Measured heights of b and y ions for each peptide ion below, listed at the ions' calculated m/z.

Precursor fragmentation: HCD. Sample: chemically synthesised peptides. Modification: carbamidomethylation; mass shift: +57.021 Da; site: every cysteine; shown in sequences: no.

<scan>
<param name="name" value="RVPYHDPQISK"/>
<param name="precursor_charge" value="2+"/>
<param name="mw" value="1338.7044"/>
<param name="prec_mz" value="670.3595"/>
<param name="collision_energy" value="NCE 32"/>
<masses>147.113 234.145 256.177 327.180 347.229 384.693 433.219 475.287 497.249 516.293 553.791 572.340 597.307 653.352 687.367 768.379 824.426 865.432 993.490 1084.542 1106.574 1183.611 1193.606</masses>
<heights>60 190 70 10 130 130 60 20 520 30 100 650 70 120 30 1000 20 10 120 40 80 10 10</heights>
<ann>"y1" "y2" "b2" "b5 2+" "y3" "b6 2+" "b7 2+" "y4" "b8 2+" "b4" "b9 2+" "y5" "b10 2+" "b5" "y6" "b6" "y7" "b7" "b8" "y9" "b9" "y10" "b10"</ann>
</scan>

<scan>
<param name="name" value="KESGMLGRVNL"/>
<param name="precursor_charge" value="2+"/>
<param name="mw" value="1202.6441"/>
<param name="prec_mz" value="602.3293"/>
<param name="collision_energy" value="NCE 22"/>
<masses>246.145 258.145 345.177 479.761 533.239 536.782 558.336 646.323 671.420 802.460 859.482 946.514 958.514 1075.556</masses>
<heights>60 190 80 120 150 470 390 190 240 80 180 1000 70 910</heights>
<ann>"y2" "b2" "b3" "b9 2+" "b5" "b10 2+" "y5" "b6" "y6" "y7" "y8" "y9" "b9" "y10"</ann>
</scan>

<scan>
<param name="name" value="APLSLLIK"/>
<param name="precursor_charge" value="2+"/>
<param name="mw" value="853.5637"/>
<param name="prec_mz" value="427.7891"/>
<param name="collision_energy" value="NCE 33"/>
<masses>147.113 169.097 260.197 282.181 369.213 373.281 392.271 482.297 486.365 573.397 686.481 783.534</masses>
<heights>400 250 240 20 30 130 1000 30 80 820 820 180</heights>
<ann>"y1" "b2" "y2" "b3" "b4" "y3" "y7 2+" "b5" "y4" "y5" "y6" "y7"</ann>
</scan>

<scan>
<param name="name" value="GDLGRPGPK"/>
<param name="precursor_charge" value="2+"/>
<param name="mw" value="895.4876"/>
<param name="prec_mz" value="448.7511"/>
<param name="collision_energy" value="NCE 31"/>
<masses>147.113 173.056 244.166 286.140 301.187 306.185 327.172 362.727 398.240 420.240 499.262 611.362 653.337 724.446</masses>
<heights>80 130 250 50 40 50 50 1000 250 210 150 930 210 330</heights>
<ann>"y1" "b2" "y2" "b3" "y3" "y6 2+" "b7 2+" "y7 2+" "y4" "y8 2+" "b5" "y6" "b7" "y7"</ann>
</scan>

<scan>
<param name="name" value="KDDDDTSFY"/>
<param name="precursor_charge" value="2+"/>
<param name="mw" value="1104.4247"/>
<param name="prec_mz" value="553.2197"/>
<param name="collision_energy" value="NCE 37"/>
<masses>182.081 244.129 329.150 359.156 474.183 589.210 690.258 777.290 924.358</masses>
<heights>1000 140 180 130 190 190 80 180 40</heights>
<ann>"y1" "b2" "y2" "b3" "b4" "b5" "b6" "b7" "b8"</ann>
</scan>

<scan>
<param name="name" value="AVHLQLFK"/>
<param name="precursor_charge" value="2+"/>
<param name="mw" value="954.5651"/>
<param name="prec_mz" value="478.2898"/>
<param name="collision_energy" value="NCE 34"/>
<masses>147.113 171.113 275.161 294.181 308.172 393.237 407.265 421.256 442.771 535.324 549.314 648.408 662.398 785.467 809.467 884.535</masses>
<heights>350 70 20 280 390 1000 120 120 70 170 280 370 170 280 20 10</heights>
<ann>"y1" "b2" "b5 2+" "y2" "b3" "y6 2+" "y3" "b4" "y7 2+" "y4" "b5" "y5" "b6" "y6" "b7" "y7"</ann>
</scan>